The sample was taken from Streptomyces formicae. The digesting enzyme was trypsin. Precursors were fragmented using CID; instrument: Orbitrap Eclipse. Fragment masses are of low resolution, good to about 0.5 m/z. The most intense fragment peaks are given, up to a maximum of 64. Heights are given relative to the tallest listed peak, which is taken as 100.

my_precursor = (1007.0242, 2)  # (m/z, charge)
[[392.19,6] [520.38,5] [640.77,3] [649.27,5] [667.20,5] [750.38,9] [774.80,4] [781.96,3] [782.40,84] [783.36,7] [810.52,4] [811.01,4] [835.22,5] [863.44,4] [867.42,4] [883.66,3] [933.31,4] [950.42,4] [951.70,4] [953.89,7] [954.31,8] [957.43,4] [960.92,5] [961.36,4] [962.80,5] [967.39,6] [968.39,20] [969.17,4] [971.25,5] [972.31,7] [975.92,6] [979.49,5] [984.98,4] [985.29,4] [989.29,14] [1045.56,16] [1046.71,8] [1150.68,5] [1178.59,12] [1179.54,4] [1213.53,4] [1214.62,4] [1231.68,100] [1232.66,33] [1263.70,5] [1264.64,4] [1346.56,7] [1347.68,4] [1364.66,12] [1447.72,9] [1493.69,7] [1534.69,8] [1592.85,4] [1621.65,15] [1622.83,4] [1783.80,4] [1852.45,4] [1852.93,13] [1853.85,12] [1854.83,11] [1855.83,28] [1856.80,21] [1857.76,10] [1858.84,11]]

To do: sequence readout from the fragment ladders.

With m/z 1007.0242 and charge 2+, the precursor has a neutral mass of 2012.034 Da.

y series, read from the C-terminus, starting from water plus a proton (19.018):
y(n) 520.38: +501.36 = a gap, left open
y(n) 1045.56: +525.18 = a gap, left open
y(n) 1231.68: +186.12 = W
y(n) 1447.72: +216.04 = possibly D + T, or E + S
y(n) 1534.69: +86.97 = S
y(n) 1621.65: +86.96 = S
Final y -> MH+: 391.39 = S with the terminal +304.21

b series (read from the N-terminus; start 1.007, a proton):
b1 392.19: +391.18 = S with the terminal +304.21
b(n) 667.20: +275.01 = possibly C(+57.02) + D, or F + Q, or M(+15.99) + Q
b(n) 782.40: +115.20 = D
b(n) 968.39: +185.99 = W
b(n) 1178.59: +210.20 = possibly L/I + P
b(n) 1364.66: +186.07 = W
b(n) 1493.69: +129.03 = E
b(n) 1592.85: +99.16 = V
Taking water and the last b ion from MH+ leaves 402.18 = a gap, left open

From b 667.20, y 1447.72 and the neutral mass: 100.87 = T

Sequence with mass gaps: [TMTpro]-SSSTDW(210.20 Da)WEV(402.18 Da).

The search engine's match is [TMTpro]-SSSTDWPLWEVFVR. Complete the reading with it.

- PL: calculated 210.137, observed 210.20
- FVR: calculated 402.238, observed 402.18
Its calculated mass is 2012.033 Da, and the precursor gives 2012.034.

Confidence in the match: 99%
Annotation:
ion	m/z
y4	520.38
y8	1045.56
y9	1231.68
y11	1447.72
y12	1534.69
y13	1621.65
b1	392.19
b4	667.20
b5	782.40
b6	968.39
b8	1178.59
b9	1364.66
b10	1493.69
b11	1592.85
b6-H2O	950.42
a8	1150.68
b5 iso1	783.36
y8 iso1	1046.71
b8 iso1	1179.54
y9 iso1	1232.66
y13 iso1	1622.83